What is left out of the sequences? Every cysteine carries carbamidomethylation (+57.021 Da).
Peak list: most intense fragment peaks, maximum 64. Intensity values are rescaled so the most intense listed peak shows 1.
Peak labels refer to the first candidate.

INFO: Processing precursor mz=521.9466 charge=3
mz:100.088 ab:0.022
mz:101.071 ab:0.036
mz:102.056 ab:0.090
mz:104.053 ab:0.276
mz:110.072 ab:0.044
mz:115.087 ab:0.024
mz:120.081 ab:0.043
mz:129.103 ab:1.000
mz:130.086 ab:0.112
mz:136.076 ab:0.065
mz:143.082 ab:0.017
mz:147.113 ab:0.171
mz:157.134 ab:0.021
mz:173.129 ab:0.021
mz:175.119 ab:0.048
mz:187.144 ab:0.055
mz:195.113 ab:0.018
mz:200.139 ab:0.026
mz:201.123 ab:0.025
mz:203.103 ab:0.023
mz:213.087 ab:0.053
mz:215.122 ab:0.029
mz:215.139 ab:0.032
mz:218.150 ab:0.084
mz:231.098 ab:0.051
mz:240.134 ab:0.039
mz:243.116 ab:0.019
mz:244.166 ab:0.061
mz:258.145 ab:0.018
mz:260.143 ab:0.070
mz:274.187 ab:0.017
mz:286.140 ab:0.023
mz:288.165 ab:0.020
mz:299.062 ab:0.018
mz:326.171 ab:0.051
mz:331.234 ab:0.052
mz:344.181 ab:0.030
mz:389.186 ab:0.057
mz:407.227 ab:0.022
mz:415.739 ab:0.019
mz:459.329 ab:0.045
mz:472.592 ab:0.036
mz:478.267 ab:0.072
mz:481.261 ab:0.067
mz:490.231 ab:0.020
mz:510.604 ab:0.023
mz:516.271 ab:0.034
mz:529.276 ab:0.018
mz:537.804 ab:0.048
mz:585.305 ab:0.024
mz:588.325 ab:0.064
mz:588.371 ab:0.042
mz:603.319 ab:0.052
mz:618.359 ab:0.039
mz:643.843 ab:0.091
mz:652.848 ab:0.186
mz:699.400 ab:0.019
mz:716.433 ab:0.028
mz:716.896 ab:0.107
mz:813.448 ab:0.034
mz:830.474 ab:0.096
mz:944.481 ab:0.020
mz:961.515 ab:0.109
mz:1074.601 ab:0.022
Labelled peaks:
- 129.103: y1-H2O
- 104.053: Imm-M
- 652.848: y11^2+
- 147.113: y1
- 130.086: y1-NH3
- 961.515: y8
- 716.896: y12^2+
- 830.474: y7
- 643.843: y11-H2O^2+
- 102.056: Imm-E
- 218.150: y2
- 478.267: y12^3+
- 260.143: b2
- 481.261: y8^2+
- 588.325: y10^2+
- 389.186: b3
- 187.144: TI-CO internal
- 213.087: ET-H2O internal
- 331.234: y3
- 603.319: b5
- 326.171: ETI-H2O internal
- 231.098: ET internal
- 537.804: y9^2+
- 459.329: y4
- 588.371: y5
- 240.134: KE-H2O internal
- 101.071: Imm-Q
- 516.271: p-NH3^3+
- 813.448: y7-NH3
- 215.139: TI internal
- 344.181: ETI internal
- 716.433: y6
- 200.139: y2-H2O
- 201.123: y2-NH3
- 585.305: b5-H2O
- 203.103: ET-CO internal
- 1074.601: y9
- 407.227: y7-NH3^2+
- 944.481: y8-NH3
- 490.231: b4
- 243.116: b2-NH3
- 699.400: y6-NH3
- 415.739: y7^2+
- 258.145: KE internal
Shortlist:
* MKETIMNQEKLAK (secure, 99%)
Mods: none | Molecular formula: C66H118N18O21S2 | Error: +1.2 ppm | Protein match: Transcription factor BTF3 (BTF3, P20290) | Measured neutral mass: 1562.818 Da

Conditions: The analysed material came from Homo sapiens. Sample conditions: strain: K562; material: cytoplasmic fraction; extract: total protein; method: nanoLC-MS/MS Q Exactive Plus, data-dependent. Fragmentation method: HCD.